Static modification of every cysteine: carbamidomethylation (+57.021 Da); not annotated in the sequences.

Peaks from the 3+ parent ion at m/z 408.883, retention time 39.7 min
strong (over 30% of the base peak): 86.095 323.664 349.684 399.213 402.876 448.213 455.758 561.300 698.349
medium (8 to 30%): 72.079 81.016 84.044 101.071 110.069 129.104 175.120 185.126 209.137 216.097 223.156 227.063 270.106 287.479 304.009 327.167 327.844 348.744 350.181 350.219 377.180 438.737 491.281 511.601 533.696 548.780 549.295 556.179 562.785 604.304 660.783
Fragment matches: 175.12 [y1 +R], 377.18 [y3 +SD], 448.21 [y4 +A], 561.30 [y5 +L], 698.35 [y6 +H], 349.68 [y6²⁺], 399.21 [y7²⁺ +V], 455.76 [y8²⁺ +L], 491.28 [y9²⁺ +A], 227.06 [b2-NH3], 323.66 [b6-H2O²⁺], 101.07 [a1], 216.10 [a2], 402.88 [precursor-H2O³⁺], 350.22 [internal-LVH], 72.08 [imm(V)], 84.04 [imm(Q-NH3)], 86.10 [imm(L/I)], 110.07 [imm(H)]
Peptide call: QDALVHLASDR (very strong)
Modifications: none | Elemental formula: C51H85N17O18 | Calculated monoisotopic mass: 1223.6258 Da | Share of listed intensity explained: 67% | Source protein: Tat pathway signal protein (HFX_1249, I3R402) | Residues: 151-161 | Species: Haloferax mediterranei | Measured neutral mass: 1223.627 Da | Residues whose order the peaks leave open: Q1-D2, S9-D10

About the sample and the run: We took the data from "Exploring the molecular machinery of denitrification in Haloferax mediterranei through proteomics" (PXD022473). Organism: Haloferax mediterranei ATCC 33500. Proteins were digested with trypsin. Fragmentation was done with CID.